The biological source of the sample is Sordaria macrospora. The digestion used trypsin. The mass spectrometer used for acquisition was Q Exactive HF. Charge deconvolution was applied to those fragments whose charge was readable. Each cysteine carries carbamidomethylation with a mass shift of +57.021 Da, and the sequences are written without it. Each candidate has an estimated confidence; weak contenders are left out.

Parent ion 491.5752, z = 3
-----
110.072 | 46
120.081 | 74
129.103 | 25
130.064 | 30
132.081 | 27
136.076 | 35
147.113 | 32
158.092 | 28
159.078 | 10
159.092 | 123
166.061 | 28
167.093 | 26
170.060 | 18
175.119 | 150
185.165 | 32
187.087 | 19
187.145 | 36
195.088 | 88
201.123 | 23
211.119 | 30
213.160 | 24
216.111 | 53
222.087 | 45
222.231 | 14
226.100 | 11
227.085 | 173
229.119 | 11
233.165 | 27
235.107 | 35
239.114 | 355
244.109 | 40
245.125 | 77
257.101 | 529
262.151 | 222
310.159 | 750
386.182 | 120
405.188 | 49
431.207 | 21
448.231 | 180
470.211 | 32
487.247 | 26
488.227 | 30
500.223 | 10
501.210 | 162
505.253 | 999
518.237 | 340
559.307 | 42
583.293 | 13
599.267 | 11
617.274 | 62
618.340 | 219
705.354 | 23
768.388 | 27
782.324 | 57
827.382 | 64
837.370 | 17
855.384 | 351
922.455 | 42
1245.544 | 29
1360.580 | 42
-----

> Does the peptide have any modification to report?
Yes, the peptide has biotinylation on K5.

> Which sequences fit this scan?
1) THFDK(bio)LGWSR	very likely

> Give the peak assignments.
110.072 -> imm H | 120.081 -> imm F | 158.092 -> y1-NH3+ | 159.092 -> imm W | 175.119 -> y1+ | 211.119 -> a2+ | 239.114 -> b2+ | 244.109 -> internal-GW | 245.125 -> y2-NH3+ | 262.151 -> y2+ | 386.182 -> b3+ | 431.207 -> y3-NH3+ | 448.231 -> y3+ | 470.211 -> internal-DK(bio) | 487.247 -> y4-H2O+ | 488.227 -> y4-NH3+ | 501.210 -> b4+ | 505.253 -> y4+ | 583.293 -> internal-DK(bio)L | 617.274 -> internal-FDK(bio) | 618.340 -> y5+ | 837.370 -> b5-H2O+ | 855.384 -> b5+